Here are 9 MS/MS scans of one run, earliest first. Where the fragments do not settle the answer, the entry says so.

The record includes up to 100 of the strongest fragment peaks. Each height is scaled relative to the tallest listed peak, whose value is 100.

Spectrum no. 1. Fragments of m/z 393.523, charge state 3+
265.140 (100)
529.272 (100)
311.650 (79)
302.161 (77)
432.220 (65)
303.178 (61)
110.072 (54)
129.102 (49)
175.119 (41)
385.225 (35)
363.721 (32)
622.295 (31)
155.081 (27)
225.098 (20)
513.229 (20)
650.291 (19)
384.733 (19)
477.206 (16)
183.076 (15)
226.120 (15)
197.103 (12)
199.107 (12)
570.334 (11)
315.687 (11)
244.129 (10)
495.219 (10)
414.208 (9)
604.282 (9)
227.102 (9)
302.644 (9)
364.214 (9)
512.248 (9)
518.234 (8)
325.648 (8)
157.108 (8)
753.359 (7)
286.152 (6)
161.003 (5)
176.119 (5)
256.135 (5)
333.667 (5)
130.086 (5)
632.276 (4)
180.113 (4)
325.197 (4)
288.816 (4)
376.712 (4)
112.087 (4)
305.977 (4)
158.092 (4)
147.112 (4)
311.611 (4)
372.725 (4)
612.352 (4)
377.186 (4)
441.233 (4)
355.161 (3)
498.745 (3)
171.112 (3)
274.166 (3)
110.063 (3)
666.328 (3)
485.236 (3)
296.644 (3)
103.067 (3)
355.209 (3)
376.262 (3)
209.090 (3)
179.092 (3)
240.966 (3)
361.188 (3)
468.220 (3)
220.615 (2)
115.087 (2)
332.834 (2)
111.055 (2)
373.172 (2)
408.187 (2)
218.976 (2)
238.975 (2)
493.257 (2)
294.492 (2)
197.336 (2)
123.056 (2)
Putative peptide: no reliable match
Measured neutral mass: 1177.547 Da

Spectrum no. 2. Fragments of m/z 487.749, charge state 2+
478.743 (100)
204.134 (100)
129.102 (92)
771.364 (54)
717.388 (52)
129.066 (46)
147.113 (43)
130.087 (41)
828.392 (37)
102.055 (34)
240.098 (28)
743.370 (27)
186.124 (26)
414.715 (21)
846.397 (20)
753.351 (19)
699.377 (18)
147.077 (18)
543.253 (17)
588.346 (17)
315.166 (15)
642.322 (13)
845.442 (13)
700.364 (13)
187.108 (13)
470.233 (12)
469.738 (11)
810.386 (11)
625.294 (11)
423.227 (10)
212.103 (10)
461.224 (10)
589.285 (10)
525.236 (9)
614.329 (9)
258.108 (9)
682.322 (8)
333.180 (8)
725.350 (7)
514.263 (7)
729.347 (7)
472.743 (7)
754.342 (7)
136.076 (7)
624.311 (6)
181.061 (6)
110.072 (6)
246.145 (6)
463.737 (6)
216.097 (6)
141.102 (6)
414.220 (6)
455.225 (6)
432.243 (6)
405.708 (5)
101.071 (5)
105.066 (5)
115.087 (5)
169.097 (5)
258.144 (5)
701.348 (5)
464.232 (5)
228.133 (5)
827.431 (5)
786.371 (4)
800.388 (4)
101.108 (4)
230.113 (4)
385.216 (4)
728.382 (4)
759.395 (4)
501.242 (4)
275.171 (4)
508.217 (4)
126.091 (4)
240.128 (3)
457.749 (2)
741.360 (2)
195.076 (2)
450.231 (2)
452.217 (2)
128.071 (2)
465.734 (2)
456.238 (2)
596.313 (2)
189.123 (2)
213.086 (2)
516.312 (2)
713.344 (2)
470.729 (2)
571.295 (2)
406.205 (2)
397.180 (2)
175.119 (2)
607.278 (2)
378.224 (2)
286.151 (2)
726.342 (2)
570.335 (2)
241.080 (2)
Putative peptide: EQKANEQK
Match confidence: 0.75
Measured neutral mass: 973.483 Da
Fragment annotation: [(101.07, "immonium Q"), (101.11, "immonium K"), (102.06, "a1"), (129.10, "y1-H2O"), (130.09, "y1-NH3"), (147.11, "y1"), (230.11, "a2"), (240.10, "b2-H2O"), (241.08, "b2-NH3"), (258.11, "b2"), (258.14, "y2-NH3"), (275.17, "y2"), (286.15, "b5++"), (414.22, "y7-H2O++"), (414.72, "y7-NH3++"), (423.23, "y7++"), (478.74, "precursor-H2O++"), (571.30, "b5"), (589.29, "y5"), (682.32, "b6-H2O"), (699.38, "y6-H2O"), (700.36, "y6-NH3"), (717.39, "y6"), (800.39, "a7"), (810.39, "b7-H2O"), (827.43, "y7-H2O"), (828.39, "b7"), (845.44, "y7")]

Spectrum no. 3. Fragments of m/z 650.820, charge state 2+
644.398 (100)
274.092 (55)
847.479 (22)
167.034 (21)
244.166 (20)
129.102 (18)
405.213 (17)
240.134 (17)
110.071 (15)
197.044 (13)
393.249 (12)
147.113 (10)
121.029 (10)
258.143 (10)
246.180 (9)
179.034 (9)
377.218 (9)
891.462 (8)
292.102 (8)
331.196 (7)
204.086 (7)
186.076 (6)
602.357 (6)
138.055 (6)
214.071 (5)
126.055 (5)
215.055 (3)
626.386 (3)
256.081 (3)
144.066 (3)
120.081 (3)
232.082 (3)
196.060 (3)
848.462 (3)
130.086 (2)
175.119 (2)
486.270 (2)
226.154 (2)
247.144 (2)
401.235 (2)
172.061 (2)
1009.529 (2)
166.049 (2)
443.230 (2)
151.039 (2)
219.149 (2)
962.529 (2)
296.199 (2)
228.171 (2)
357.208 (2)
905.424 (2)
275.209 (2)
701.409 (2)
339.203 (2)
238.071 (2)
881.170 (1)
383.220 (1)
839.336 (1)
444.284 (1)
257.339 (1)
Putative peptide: no confident match
Measured neutral mass: 1299.625 Da

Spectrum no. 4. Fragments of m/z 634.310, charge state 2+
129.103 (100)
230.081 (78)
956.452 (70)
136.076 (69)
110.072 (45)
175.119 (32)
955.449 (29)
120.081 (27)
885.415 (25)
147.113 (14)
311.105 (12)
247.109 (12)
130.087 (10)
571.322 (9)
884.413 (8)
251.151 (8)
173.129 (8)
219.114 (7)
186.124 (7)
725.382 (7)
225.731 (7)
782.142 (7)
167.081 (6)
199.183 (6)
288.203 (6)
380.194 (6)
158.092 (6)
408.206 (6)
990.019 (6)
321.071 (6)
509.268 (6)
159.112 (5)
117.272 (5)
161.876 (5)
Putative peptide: no peptide assigned
Measured neutral mass: 1266.605 Da

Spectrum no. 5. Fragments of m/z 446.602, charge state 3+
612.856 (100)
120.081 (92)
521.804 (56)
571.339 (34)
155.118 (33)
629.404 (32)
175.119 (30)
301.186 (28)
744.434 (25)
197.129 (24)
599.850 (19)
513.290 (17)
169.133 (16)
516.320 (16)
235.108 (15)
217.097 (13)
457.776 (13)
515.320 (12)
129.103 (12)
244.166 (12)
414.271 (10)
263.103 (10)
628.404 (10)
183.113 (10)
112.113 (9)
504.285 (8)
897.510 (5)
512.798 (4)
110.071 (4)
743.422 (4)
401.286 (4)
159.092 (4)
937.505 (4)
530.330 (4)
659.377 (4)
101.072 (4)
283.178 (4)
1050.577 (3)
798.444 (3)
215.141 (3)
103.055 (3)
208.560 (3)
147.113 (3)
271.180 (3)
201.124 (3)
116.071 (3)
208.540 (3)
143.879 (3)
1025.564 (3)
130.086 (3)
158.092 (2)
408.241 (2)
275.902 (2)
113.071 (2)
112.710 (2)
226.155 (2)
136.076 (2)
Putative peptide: IPGANKEINLLR
Match confidence: 0.70
Measured neutral mass: 1336.784 Da
Fragment annotation: [(158.09, "y1-NH3"), (175.12, "y1"), (271.18, "y2-NH3"), (401.29, "y3"), (612.86, "y11++"), (628.40, "y5"), (937.51, "b9"), (1050.58, "b10")]
Another precursor seems to contribute: FDITIGPK, 2+, precursor 445.75. Ions: y1 147.11, y2 244.17, b2 263.10, y3 301.19, y4 414.27, y5 515.32, y7 743.42

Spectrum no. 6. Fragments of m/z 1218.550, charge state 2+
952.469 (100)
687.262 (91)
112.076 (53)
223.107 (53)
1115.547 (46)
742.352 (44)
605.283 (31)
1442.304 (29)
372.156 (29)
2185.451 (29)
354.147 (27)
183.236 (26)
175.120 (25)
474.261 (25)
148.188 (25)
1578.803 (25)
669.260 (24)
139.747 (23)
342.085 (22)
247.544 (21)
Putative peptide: unknown
Measured neutral mass: 2435.085 Da

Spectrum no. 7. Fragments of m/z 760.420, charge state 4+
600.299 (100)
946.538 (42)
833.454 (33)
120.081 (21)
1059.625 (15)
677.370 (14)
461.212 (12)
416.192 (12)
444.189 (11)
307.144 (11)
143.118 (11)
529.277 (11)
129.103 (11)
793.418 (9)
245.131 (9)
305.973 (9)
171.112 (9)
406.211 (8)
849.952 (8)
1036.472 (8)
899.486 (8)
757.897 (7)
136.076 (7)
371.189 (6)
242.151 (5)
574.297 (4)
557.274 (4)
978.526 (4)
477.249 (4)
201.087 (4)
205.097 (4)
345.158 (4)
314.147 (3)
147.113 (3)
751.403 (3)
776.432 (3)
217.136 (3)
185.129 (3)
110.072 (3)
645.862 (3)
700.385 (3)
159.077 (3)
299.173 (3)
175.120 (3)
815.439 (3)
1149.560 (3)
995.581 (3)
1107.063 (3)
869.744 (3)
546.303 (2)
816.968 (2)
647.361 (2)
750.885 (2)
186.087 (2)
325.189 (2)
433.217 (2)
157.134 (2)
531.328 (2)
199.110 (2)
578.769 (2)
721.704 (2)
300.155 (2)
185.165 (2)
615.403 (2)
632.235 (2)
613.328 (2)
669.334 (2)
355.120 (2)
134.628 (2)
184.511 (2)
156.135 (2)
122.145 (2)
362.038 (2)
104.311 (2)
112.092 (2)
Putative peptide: LAFGKPLVEQGTVLADIAQSRVEIEQAR
Match confidence: 0.90
Chemical formula: C134H224N38O42; Share of listed intensity explained: 16%; Measured neutral mass: 3037.651 Da
Fragment annotation: [(120.08, "immonium F"), (157.13, "a2"), (175.12, "y1"), (185.13, "b2"), (299.17, "b6-NH3++"), (300.16, "y5-NH3++"), (529.28, "y14+++"), (700.39, "y12++"), (757.90, "y13++"), (793.42, "y14++"), (849.95, "y15++"), (899.49, "y16++"), (978.53, "y18++"), (1107.06, "y20++")]

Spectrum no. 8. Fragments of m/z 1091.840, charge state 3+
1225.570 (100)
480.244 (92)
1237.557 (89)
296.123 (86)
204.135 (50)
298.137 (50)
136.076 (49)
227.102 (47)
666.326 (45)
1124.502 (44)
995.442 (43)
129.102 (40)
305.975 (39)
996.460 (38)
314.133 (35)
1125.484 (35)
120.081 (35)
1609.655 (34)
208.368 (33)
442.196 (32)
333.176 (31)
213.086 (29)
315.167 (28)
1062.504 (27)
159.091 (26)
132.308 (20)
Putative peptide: unknown
Measured neutral mass: 3272.498 Da

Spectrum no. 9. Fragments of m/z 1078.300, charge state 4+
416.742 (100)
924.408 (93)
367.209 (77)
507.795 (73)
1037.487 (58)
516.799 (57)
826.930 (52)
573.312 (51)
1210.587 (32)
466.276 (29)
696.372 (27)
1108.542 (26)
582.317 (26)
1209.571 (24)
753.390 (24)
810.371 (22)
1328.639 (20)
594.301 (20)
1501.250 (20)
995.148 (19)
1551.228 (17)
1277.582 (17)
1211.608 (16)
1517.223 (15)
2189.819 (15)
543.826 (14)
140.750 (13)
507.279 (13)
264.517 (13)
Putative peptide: no peptide assigned
Measured neutral mass: 4309.171 Da

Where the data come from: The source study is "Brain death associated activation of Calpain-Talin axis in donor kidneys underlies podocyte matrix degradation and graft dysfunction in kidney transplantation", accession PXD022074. Origin (species): Homo sapiens. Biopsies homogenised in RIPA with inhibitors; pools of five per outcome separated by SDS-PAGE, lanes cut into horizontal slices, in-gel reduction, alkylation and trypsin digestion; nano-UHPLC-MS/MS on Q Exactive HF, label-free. Sample conditions: run type: fraction series; material: kidney cortex biopsy, pooled; fraction: gel slice 14. Protease used: trypsin. The mass spectrometer was Q Exactive HF.